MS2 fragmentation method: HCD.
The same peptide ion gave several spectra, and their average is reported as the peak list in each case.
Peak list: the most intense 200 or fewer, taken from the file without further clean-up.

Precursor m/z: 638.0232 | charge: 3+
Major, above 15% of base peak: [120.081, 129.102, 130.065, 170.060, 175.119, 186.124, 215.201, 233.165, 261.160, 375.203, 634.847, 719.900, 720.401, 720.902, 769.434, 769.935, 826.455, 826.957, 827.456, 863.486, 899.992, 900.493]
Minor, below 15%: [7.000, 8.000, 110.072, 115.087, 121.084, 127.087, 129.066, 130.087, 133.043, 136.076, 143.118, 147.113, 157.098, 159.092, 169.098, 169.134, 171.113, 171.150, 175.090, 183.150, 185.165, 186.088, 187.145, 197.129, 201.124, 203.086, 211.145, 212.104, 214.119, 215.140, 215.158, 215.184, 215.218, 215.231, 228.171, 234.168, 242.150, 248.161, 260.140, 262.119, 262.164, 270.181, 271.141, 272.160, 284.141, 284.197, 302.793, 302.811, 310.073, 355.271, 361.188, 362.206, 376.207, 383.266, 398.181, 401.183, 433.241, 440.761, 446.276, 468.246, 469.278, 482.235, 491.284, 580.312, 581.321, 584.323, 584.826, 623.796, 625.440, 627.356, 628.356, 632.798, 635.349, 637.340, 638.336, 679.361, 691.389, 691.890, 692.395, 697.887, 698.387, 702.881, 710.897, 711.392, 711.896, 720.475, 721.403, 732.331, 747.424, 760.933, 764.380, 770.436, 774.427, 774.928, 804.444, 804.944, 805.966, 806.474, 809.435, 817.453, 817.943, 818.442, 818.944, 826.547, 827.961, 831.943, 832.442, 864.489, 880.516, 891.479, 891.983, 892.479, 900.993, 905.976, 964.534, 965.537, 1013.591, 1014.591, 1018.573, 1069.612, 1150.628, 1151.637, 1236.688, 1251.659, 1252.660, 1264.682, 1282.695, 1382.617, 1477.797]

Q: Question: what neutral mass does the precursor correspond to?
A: Neutral mass = 3 × (m/z − 1.00728) = 1911.048 Da.

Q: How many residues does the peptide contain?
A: It contains 16 residues.

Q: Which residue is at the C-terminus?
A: R, that is, arginine.

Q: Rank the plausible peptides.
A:
1. LFNVGLTWTPRPNLQR: near certain

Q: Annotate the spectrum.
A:
175.119,y1
627.356,y5
880.516,y7
440.761,y7++
491.284,y8++
584.323,y9++
634.847,y10++
691.389,y11++
719.900,y12++
769.434,y13++
826.455,y14++
899.992,y15++
261.160,b2
375.203,b3
863.486,y7-NH3
964.534,y8-NH3
1251.659,y10-NH3
710.897,y12-H2O++
817.453,y14-H2O++
817.943,y14-NH3++
891.479,y15-NH3++
233.165,a2
129.102,int. VG-CO
143.118,int. GL-CO
157.098,int. VG
171.113,int. GL
186.124,int. NV-CO
187.145,int. LT-CO
197.129,int. LT-H2O
212.104,int. PN
214.119,int. NV
215.140,int. LT
242.150,int. LQ
262.119,int. FN
270.181,int. VGL
271.141,int. NVG
272.160,int. GLT
361.188,int. FNV
120.081,immonium F
159.092,immonium W
121.084,immonium F iso1
234.168,a2 iso1
262.164,b2 iso1
376.207,b3 iso1
584.826,y9++ iso1
628.356,y5 iso1
635.349,y10++ iso1
691.890,y11++ iso1
692.395,y11++ iso2
711.392,y12-H2O++ iso1
711.896,y12-H2O++ iso2
720.401,y12++ iso1
720.902,y12++ iso2
721.403,y12++ iso3
769.935,y13++ iso1
770.436,y13++ iso2
818.442,y14-NH3++ iso1
818.944,y14-NH3++ iso2
826.957,y14++ iso1
827.456,y14++ iso2
827.961,y14++ iso3
864.489,y7-NH3 iso1
891.983,y15-NH3++ iso1
892.479,y15-NH3++ iso2
900.493,y15++ iso1
900.993,y15++ iso2
965.537,y8-NH3 iso1
1252.660,y10-NH3 iso1

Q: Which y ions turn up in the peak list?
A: y1, y5, y7, y8, y9, y10, y11, y12, y13, y14 and y15.

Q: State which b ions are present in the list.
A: b2 and b3.

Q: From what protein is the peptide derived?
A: Glutathione S-transferase GstB (gstB, P0ACA7), residues 173 to 188.